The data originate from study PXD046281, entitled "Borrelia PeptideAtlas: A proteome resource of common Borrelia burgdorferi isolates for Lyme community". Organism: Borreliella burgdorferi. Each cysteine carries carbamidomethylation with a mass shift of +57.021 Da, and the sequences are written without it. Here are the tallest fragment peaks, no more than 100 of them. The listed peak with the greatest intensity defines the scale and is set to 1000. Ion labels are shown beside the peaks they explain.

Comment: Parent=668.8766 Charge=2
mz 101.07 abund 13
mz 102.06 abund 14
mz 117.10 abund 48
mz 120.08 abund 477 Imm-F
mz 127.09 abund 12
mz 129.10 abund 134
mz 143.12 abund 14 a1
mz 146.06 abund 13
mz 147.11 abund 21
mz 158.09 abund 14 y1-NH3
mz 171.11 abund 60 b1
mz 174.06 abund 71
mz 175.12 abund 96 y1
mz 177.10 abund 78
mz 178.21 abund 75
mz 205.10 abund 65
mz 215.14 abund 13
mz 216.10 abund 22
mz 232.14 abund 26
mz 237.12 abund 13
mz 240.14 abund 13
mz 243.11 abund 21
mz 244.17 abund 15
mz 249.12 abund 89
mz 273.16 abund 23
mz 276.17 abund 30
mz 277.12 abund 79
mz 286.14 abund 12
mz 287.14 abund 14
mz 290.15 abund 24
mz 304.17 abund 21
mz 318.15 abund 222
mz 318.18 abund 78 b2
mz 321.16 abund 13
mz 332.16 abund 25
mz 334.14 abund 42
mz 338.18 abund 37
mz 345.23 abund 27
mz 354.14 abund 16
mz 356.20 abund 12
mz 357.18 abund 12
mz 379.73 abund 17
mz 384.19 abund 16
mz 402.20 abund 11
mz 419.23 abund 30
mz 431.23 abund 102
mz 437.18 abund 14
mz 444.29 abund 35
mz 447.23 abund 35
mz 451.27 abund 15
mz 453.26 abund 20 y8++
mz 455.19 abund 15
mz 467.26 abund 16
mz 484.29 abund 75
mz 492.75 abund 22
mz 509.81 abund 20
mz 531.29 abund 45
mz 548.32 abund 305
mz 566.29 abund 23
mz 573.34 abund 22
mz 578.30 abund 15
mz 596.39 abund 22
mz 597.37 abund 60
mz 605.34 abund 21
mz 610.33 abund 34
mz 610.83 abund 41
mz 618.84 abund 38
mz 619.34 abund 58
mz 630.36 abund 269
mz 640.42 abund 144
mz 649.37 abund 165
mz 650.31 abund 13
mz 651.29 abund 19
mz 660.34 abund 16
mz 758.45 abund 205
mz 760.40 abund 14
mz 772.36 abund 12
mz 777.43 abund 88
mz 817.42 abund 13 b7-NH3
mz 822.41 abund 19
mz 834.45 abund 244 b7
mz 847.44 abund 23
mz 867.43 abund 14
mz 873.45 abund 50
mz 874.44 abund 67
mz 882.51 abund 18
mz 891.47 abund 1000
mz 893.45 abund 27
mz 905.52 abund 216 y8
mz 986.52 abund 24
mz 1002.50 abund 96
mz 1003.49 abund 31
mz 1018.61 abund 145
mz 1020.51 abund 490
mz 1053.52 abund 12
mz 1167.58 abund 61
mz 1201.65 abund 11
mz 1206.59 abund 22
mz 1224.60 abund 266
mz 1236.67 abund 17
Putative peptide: (+42.01)-KFNAAFITNLR (0.90)
Mods: acetylation on the N-terminus | Elemental formula: C62H97N17O16 | Calculated monoisotopic mass: 1335.7299 Da | Error: +6.5 ppm | Cleavages seen: 5 of 10 | Order not shown by the fragments: A4-I7, T8-L10